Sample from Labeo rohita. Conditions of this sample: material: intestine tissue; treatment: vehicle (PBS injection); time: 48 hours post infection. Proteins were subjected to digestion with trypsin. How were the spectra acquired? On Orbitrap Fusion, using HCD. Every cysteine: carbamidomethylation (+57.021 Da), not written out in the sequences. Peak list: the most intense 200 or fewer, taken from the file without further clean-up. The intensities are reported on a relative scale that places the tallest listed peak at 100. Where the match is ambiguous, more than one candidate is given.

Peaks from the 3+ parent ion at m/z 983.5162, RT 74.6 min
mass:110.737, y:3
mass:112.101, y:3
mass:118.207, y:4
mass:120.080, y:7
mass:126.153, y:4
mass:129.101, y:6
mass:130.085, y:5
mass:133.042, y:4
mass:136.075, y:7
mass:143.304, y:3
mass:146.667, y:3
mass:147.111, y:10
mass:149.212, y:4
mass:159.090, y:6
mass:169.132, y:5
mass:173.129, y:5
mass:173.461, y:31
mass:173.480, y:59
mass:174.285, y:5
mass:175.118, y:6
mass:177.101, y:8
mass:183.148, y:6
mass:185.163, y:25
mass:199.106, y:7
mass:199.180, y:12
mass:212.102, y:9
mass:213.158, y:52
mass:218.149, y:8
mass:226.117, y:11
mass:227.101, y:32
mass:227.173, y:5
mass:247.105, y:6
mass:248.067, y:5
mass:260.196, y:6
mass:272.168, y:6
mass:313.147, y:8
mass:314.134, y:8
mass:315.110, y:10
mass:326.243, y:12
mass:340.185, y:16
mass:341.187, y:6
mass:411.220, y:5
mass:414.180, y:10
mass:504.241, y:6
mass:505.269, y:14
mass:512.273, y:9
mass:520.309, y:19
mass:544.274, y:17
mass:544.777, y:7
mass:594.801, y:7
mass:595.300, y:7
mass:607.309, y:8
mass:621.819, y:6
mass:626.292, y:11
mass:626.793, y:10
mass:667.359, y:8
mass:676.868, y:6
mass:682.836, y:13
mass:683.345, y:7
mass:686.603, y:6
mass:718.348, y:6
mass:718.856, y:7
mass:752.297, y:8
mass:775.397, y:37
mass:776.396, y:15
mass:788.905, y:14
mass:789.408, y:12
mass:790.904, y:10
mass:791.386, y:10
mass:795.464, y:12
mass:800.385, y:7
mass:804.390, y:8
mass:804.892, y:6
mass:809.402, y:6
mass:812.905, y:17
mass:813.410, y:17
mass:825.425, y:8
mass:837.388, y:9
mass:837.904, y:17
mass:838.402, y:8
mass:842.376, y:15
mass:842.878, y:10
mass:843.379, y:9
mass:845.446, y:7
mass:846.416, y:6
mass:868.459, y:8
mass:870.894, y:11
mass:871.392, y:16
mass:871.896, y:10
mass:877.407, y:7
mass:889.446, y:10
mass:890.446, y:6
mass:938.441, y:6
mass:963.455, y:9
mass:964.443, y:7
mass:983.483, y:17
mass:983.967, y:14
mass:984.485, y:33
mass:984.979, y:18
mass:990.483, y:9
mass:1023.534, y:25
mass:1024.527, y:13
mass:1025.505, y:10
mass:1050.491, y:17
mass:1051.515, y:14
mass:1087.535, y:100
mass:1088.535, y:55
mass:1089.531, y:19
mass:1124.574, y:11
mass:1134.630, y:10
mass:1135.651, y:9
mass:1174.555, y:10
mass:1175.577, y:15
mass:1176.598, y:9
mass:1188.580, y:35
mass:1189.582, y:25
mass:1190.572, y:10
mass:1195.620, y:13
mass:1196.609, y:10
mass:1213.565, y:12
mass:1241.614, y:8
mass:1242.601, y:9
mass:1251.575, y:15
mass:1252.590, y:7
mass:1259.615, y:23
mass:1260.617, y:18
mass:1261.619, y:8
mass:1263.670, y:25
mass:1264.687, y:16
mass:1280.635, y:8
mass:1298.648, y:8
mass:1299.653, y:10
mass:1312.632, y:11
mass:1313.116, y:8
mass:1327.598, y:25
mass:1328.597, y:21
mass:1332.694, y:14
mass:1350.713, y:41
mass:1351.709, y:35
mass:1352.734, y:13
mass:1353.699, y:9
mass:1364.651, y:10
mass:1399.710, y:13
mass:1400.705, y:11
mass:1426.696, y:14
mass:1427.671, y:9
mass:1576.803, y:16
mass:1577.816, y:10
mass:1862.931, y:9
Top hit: LVIPTRDPLEESPEIATPTNPAAEM[+15.9949]LK, probability 0.99
Formula: C129H214N32O44S | Monoisotopic mass: 2947.5212 Da | Precursor mass error: +1.9 ppm | Share of listed intensity explained: 45% | Bonds covered: 16 of 26 | Taxon: Labeo rohita | Residues the ladder does not order: L1-V2, P4-D7, P8-E10, P13-E14, P21-A22, A23-M25
Annotation: y1-18 (129.101), y1-17 (130.085), y1 (147.111), a2 (185.163), b2 (213.158), y2 (260.196), int PTN (313.147), int ESP (314.134), b3 (326.243), int PLE (340.185), int PLE isotope (341.187), int PEIA (411.220), y10-64^2 (512.273), y10^2 (544.274), y10^2 isotope (544.777), y11^2 (594.801), y11^2 isotope (595.300), y5 (607.309), b12-17^2 (667.359), y7 (775.397), y7 isotope (776.396), b14^2 (788.905), b14^2 isotope (789.408), y15-18^2 (790.904), y15-17^2 (791.386), b7 (795.464), b15^2 (845.446), y8 (889.446), y8 isotope (890.446), y18-18^2 (963.455), y9 (990.483), y10-64 (1023.534), y10 (1087.535), y10 isotope (1088.535), y10 2nd isotope (1089.531), b10 (1134.630), y11 (1188.580), y11 isotope (1189.582), y12-64 (1195.620), y12-18 (1241.614), y12-17 (1242.601), y12 (1259.615), y12 isotope (1260.617), y12 2nd isotope (1261.619), b11 (1263.670), b12-18 (1332.694), b12 (1350.713), b12 isotope (1351.709), b14 (1576.803), b14 isotope (1577.816)